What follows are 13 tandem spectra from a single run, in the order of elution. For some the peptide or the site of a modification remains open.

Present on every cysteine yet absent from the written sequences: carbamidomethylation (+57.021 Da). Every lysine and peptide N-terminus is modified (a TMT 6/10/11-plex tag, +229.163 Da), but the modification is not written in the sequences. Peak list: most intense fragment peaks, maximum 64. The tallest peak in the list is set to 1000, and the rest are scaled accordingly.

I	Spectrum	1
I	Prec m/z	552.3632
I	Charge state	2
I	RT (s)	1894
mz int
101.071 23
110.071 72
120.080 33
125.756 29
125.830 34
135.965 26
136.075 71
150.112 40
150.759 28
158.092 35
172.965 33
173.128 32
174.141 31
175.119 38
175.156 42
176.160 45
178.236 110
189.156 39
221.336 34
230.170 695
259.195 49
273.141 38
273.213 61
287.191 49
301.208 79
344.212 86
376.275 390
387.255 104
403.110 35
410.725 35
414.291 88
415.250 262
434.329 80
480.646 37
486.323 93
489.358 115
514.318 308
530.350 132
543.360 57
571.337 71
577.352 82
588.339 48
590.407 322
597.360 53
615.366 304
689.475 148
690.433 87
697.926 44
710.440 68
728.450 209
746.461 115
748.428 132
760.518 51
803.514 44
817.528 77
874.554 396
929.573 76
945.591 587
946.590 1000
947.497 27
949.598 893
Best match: GGAVTLK (99%)
Measured neutral mass: 1102.712 Da
Order not shown by the fragments: none
Assignments: 230.17 tag ion; 376.28 y1+; 590.41 y3+; 514.32 b4+; 615.37 b5+; 415.25 b3+; 728.45 b6+; 689.48 y4+; 489.36 y2+; 387.26 a3+; 486.32 a4+; 344.21 b2+; 817.53 y6+; 710.44 b6-H2O+; 543.36 precursor-H2O++; 597.36 b5-H2O+; 760.52 y5+; 287.19 b1+; 259.20 a1+

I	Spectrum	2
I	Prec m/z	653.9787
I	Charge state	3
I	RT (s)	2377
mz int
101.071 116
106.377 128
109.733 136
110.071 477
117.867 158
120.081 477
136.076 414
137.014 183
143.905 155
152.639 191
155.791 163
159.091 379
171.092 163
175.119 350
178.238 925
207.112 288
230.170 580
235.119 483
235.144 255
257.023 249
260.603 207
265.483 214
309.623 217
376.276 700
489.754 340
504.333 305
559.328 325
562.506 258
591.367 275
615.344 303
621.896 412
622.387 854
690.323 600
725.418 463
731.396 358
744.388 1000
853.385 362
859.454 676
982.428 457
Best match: AQWEPHEYPASMER (90%)
Measured neutral mass: 1958.914 Da
Order not shown by the fragments: A1-W3, P5-H6, P9-E13
Assignments: 744.39 b4+; 690.32 y6+; 230.17 tag ion; 110.07 imm. H; 982.43 y8+; 136.08 imm. Y; 159.09 imm. W; 853.39 y7+; 175.12 y1+; 489.75 b6++; 615.34 b3+; 101.07 imm. Q

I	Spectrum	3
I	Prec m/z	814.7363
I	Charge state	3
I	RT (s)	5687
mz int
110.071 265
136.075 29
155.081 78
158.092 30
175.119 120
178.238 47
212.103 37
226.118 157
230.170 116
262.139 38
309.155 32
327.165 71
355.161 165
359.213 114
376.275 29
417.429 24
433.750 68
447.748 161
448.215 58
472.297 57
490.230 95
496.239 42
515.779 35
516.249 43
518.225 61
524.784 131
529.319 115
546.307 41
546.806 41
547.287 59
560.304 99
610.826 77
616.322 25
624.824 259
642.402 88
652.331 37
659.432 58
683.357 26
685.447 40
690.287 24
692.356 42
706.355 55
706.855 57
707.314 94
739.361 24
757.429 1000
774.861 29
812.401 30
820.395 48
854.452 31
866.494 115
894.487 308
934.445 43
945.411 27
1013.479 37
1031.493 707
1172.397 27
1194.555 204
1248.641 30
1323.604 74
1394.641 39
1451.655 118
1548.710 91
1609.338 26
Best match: ELGLDHPGAEYPNICVGTDR (99%)
Measured neutral mass: 2441.187 Da
Order not shown by the fragments: G17-D19
Assignments: 757.43 b5+; 1031.49 y9+; 894.49 b6+; 110.07 imm. H; 624.82 b10++; 1194.56 y10+; 355.16 internal PGAE; 447.75 b6++; 226.12 internal PGA; 524.78 b8++; 175.12 y1+; 1451.66 y13+; 230.17 tag ion; 866.49 a6+; 529.32 b3+; 359.21 b1+; 560.30 b9++; 707.31 y6+; 1548.71 y14+; 642.40 b4+; 155.08 internal PG; 1323.60 y11+; 518.23 internal PGAEY; 547.29 y5+; 448.22 y4+; 472.30 b2+; 706.86 b11++ isotope; 706.36 b11++; 820.40 y7+; 516.25 y9++; 934.45 y8+; 1394.64 y12+; 1013.48 y9-H2O+; 212.10 internal PN; 515.78 b8-H2O++; 158.09 y1-NH3+; 1248.64 b10+; 136.08 imm. Y; 774.86 y14++; 690.29 y6-NH3+

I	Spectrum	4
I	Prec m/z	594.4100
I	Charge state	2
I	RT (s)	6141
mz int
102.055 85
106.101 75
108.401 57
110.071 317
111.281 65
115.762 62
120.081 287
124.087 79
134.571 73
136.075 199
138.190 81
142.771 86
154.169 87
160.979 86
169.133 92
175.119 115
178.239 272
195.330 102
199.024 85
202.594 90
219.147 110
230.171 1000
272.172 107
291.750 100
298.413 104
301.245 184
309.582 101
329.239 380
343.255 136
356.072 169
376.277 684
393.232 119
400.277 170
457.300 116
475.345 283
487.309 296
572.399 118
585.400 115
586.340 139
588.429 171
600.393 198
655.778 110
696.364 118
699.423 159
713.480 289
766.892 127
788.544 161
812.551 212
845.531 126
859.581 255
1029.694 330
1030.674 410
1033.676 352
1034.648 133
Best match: VASLLVK (99%)
Measured neutral mass: 1186.805 Da
Order not shown by the fragments: none
Assignments: 230.17 tag ion; 376.28 y1+; 329.24 b1+; 487.31 b3+; 713.48 b5+; 475.35 y2+; 859.58 y6+; 812.55 b6+; 600.39 b4+; 301.25 a1+; 588.43 y3+; 400.28 b2+; 788.54 y5+; 572.40 a4+; 585.40 precursor-H2O++

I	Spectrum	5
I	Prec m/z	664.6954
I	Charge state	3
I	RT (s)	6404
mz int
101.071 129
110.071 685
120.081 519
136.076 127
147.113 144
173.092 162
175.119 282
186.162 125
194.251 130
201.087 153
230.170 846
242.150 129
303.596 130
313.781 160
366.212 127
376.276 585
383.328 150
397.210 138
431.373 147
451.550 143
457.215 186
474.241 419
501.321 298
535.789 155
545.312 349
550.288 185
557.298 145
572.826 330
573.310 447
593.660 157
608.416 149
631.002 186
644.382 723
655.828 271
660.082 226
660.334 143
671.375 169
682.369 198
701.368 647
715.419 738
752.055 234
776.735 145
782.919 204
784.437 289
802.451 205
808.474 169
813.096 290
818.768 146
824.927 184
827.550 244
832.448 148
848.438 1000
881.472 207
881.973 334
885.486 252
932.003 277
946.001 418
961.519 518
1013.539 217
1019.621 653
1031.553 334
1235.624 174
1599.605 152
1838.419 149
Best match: VESVASTQLFQVQGNR (99%)
Measured neutral mass: 1991.064 Da
Order not shown by the fragments: V1-S3, T7-Q8, Q13-N15
Assignments: 848.44 y7+; 230.17 tag ion; 715.42 b5+; 644.38 b4+; 701.37 y6+; 120.08 imm. F; 961.52 y8+; 573.31 y5+; 474.24 y4+; 545.31 b3+; 1031.55 b8+; 784.44 b6-H2O+; 175.12 y1+; 885.49 b7-H2O+; 1013.54 b8-H2O+; 802.45 b6+; 457.22 y4-NH3+; 101.07 imm. Q

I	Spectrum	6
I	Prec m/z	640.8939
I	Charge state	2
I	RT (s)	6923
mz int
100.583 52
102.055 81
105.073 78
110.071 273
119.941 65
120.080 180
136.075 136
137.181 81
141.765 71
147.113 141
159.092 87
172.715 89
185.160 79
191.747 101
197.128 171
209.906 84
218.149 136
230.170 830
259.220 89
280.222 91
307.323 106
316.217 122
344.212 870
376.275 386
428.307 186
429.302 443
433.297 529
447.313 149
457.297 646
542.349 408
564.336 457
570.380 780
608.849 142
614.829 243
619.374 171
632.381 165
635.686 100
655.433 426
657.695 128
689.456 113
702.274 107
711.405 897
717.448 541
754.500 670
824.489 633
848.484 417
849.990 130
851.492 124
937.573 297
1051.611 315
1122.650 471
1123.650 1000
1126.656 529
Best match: NILFMGK (99%)
Measured neutral mass: 1279.773 Da
Order not shown by the fragments: none
Assignments: 711.41 y4+; 344.21 b1+; 230.17 tag ion; 570.38 b3+; 457.30 b2+; 824.49 y5+; 717.45 b4+; 433.30 y2+; 564.34 y3+; 429.30 a2+; 848.48 b5+; 376.28 y1+; 937.57 y6+; 120.08 imm. F; 632.38 precursor-NH3++; 316.22 a1+; 689.46 a4+

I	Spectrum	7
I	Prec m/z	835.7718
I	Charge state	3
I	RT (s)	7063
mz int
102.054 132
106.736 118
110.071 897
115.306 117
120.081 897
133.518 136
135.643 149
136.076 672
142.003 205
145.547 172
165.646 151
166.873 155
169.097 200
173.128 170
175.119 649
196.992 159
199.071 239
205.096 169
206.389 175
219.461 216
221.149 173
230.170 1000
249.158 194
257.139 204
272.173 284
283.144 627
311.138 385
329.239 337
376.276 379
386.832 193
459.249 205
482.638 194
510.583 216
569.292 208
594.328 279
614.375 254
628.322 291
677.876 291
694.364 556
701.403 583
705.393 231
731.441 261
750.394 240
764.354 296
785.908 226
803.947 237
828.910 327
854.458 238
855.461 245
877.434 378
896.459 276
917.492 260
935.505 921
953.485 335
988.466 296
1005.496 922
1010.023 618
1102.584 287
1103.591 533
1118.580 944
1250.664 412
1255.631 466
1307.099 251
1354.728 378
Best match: VVGESFSPAFHLQLQESTGSR (99%)
Measured neutral mass: 2504.294 Da
Order not shown by the fragments: V2-E4, F6-S7, P8-A9, Q15-S20
Assignments: 230.17 tag ion; 1118.58 y10+; 1005.50 y9+; 935.51 b7+; 110.07 imm. H; 120.08 imm. F; 175.12 y1+; 701.40 b5+; 694.36 b11++; 1103.59 b9+; 1255.63 y11+; 1250.66 b10+; 877.43 y8+; 329.24 b1+; 764.35 y7+; 988.47 y9-NH3+; 628.32 y11++; 917.49 b7-H2O+; 614.38 b4+; 785.91 y14++; 169.10 internal PA; 102.05 imm. E

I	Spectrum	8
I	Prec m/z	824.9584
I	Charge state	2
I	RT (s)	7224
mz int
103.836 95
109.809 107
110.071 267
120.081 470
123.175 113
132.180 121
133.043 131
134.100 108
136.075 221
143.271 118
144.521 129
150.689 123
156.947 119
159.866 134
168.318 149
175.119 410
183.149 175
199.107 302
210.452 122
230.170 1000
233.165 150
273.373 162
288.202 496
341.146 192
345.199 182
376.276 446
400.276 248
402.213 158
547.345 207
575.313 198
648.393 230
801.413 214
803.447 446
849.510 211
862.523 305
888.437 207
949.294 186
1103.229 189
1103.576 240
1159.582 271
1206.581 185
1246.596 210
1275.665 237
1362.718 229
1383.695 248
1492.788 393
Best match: GLFTISPETGEIR (99%)
Measured neutral mass: 1647.902 Da
Order not shown by the fragments: P7-E8, T9-E11
Assignments: 230.17 tag ion; 288.20 y2+; 120.08 imm. F; 175.12 y1+; 400.28 b2+; 648.39 b4+; 1362.72 y12+; 801.41 y7+; 888.44 y8+; 547.35 b3+; 575.31 y5+

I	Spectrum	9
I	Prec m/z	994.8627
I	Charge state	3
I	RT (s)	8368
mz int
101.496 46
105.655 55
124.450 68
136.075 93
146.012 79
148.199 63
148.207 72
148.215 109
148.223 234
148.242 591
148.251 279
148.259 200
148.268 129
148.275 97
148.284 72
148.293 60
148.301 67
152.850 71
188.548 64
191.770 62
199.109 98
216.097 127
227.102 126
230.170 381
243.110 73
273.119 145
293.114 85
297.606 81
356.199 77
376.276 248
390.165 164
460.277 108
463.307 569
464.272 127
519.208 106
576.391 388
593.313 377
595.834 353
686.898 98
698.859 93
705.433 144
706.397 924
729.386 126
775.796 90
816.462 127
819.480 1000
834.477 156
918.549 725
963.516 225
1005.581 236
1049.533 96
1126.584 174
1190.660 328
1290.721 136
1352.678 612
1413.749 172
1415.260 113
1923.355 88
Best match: YAELLVSQGVVNQPEYEEEISK (99%)
Measured neutral mass: 2981.566 Da
Order not shown by the fragments: Y1-A2, Q8-G9, V10-Q13, P14-E15
Assignments: 819.48 b5+; 706.40 b4+; 918.55 b6+; 1352.68 y9+; 463.31 y2+; 576.39 y3+; 230.17 tag ion; 593.31 b3+; 1190.66 b9+; 376.28 y1+; 1005.58 b7+; 963.52 y6+; 1126.58 y7+; 390.17 internal PEY; 834.48 y5+; 273.12 internal SQG; 705.43 y4+; 216.10 internal SQ; 816.46 y5-H2O+; 464.27 b2+; 227.10 internal PE; 519.21 internal PEYE; 199.11 internal PE-CO; 136.08 imm. Y; 293.11 internal EY; 243.11 internal NQ

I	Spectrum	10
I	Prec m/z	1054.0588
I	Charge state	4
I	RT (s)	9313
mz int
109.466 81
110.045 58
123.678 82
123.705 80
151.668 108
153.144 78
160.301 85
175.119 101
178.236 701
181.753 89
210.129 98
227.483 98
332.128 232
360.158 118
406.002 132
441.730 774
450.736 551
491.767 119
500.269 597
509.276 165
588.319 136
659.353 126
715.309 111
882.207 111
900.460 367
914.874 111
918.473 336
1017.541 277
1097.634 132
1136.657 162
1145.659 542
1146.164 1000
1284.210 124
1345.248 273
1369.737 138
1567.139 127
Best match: GTEAAGTTVMEAIPMSM(ox)PPTIQFNKPFVIILYDR (20%); GTEAAGTTVMEAIPM(ox)SMPPTIQFNKPFVIILYDR (20%); GTEAAGTTVM(ox)EAIPMSMPPTIQFNKPFVIILYDR (20%)
Measured neutral mass: 4212.206 Da
Assignments for the leading candidate: 1146.16 y17++ isotope; 1145.66 y17++; 900.46 b8-H2O+; 918.47 b8+; 1017.54 b9+; 332.13 internal MEA; 1136.66 y17-H2O++; 588.32 b4+; 659.35 b5+; 360.16 internal VME; 175.12 y1+

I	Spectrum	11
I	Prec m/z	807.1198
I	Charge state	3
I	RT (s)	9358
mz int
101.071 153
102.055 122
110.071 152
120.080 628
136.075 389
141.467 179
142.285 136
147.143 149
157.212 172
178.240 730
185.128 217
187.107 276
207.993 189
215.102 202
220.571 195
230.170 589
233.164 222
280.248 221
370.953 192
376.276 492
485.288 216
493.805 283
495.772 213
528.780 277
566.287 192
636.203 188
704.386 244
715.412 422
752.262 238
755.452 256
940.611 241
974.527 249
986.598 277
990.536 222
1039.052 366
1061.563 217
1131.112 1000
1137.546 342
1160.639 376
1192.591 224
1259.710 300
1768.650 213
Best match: IEEFLEAVLCPPRYPK (90%)
Measured neutral mass: 2418.338 Da
Order not shown by the fragments: E3-E6, L9-C10, P11-P15
Assignments: 120.08 imm. F; 230.17 tag ion; 376.28 y1+; 715.41 y10++; 136.08 imm. Y; 1160.64 b8+; 1039.05 y15++; 1259.71 y8+; 493.81 y6++; 986.60 y6+; 974.53 y14++; 990.54 b6+; 1061.56 b7+; 485.29 y6-NH3++; 102.06 imm. E

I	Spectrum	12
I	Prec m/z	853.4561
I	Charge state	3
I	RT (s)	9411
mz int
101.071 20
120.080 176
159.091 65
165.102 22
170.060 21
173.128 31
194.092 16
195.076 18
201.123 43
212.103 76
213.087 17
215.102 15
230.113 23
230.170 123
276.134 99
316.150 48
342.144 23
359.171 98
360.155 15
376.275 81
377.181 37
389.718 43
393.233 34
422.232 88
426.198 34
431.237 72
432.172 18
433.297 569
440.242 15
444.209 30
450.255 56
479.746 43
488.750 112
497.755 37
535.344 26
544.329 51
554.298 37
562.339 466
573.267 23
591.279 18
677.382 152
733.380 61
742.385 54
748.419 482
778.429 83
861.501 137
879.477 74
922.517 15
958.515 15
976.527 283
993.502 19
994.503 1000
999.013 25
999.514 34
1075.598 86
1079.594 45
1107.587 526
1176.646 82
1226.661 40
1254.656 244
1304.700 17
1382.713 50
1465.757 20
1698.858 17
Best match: YGINTTDIFQTVDLWEGK (99%)
Measured neutral mass: 2557.346 Da
Order not shown by the fragments: I3-N4
Assignments: 994.50 b7+; 433.30 y2+; 1107.59 b8+; 748.42 y4+; 562.34 y3+; 976.53 y6+; 1254.66 b9+; 120.08 imm. F; 677.38 b4+; 861.50 y5+; 230.17 tag ion; 276.13 internal FQ; 359.17 internal FQT-H2O; 1075.60 y7+; 778.43 b5+; 1176.65 y8+; 376.28 y1+; 212.10 internal QT-H2O; 879.48 b6+; 159.09 imm. W; 450.26 b2+; 544.33 y3-H2O+; 1382.71 b10+; 316.15 internal TVD; 1079.59 a8+; 201.12 internal TV; 1226.66 a9+; 377.18 internal FQT; 393.23 b1+; 173.13 internal TV-CO; 444.21 internal QTVD; 535.34 a3+; 230.11 internal QT; 1465.76 b11-H2O+; 101.07 imm. Q; 432.17 internal NTTD; 1304.70 y9+; 215.10 internal VD; 958.52 y6-H2O+

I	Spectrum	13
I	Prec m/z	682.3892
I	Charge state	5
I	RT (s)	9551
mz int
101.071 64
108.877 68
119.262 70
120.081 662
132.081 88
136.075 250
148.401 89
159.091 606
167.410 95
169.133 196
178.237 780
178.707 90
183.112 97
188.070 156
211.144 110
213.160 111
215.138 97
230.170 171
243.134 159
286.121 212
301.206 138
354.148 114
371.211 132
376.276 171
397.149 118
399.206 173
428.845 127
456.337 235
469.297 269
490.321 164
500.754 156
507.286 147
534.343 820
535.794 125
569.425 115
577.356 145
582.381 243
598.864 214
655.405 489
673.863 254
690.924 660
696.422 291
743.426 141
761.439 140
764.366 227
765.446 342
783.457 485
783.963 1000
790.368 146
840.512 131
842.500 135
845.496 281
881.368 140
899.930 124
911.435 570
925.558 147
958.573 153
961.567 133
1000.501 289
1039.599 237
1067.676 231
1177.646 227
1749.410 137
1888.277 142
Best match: APALGGSFTGLEPMGLLWALEPEKPLVR (90%)
Measured neutral mass: 3406.910 Da
Order not shown by the fragments: P2-A3, F8-E12, P13-M14, G15-L16, P22-R28
Assignments: 783.96 y11++; 534.34 y7++; 120.08 imm. F; 690.92 y10++; 159.09 imm. W; 655.41 y9++; 783.46 b7+; 765.45 b7-H2O+; 696.42 b6+; 469.30 b3+; 582.38 b4+; 1039.60 y16++; 1067.68 y7+; 598.86 y8++; 286.12 internal PMG; 399.21 internal PMGL; 230.17 tag ion; 243.13 internal LE; 925.56 y14++; 301.21 b1+; 840.51 y12++; 213.16 internal LV; 211.14 internal PL; 215.14 internal LE-CO

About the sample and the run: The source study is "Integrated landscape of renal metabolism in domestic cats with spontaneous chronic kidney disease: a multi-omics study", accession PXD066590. The sample comes from Felis catus. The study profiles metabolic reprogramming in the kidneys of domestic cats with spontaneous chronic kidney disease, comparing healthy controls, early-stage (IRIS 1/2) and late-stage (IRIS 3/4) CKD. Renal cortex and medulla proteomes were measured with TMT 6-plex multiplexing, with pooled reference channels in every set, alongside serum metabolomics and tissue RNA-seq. The sample: material: kidney medulla. Protease: trypsin. Spectra were acquired on Orbitrap Fusion Lumos.